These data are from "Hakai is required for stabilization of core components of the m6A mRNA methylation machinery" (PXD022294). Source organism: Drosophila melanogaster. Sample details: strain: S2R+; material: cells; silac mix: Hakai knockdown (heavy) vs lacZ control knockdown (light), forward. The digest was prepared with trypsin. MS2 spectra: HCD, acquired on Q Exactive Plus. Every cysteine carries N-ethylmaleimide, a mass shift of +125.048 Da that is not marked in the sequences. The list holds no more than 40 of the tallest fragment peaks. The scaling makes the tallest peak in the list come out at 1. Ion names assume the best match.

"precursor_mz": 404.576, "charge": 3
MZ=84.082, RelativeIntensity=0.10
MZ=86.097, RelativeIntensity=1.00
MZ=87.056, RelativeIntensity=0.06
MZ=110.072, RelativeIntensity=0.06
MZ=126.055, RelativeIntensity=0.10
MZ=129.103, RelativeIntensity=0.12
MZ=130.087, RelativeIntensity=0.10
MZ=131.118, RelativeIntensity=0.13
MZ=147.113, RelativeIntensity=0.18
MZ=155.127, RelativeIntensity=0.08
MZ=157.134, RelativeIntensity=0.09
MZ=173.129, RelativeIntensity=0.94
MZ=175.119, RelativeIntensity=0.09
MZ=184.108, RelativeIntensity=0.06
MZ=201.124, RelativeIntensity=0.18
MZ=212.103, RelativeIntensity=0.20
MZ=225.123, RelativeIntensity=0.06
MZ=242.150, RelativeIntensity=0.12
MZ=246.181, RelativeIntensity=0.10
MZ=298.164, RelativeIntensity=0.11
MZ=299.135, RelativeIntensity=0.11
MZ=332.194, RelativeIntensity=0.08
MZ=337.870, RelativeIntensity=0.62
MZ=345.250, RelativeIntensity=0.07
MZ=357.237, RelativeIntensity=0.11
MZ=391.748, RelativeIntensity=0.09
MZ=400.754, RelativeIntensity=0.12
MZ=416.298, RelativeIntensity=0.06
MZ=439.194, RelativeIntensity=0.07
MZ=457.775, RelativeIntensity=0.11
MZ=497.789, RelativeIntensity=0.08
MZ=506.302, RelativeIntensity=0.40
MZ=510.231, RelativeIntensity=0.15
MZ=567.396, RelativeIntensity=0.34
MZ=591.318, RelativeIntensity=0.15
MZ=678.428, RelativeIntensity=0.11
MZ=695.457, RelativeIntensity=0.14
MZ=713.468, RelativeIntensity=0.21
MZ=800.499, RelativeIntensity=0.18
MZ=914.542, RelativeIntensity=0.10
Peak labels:
imm K-NH3 84.082
imm L/I 86.097
imm N 87.056
a2 173.129
y1 175.119
int. PN-CO 184.108
b2 201.124
int. PN 212.103
int. PNS 299.135
y9(3+) 337.870
y6(2+) 357.237
y7-H2O(2+) 391.748
y7(2+) 400.754
y3 416.298
y8(2+) 457.775
y9-NH3(2+) 497.789
y9(2+) 506.302
y6-H2O 695.457
y6 713.468
y7 800.499
y8 914.542
What it could be:
1) SLPNSPSLLKR, 99%
PTMs: none | Molecular formula: C53H94N16O16 | Calculated mass: 1210.7034 Da | Share of listed intensity explained: 69% | Cleavages seen: 6 of 10 | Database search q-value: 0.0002 | Measured neutral mass: 1210.706 Da | Order not shown by the fragments: S1-L2, P6-L8, L9-K10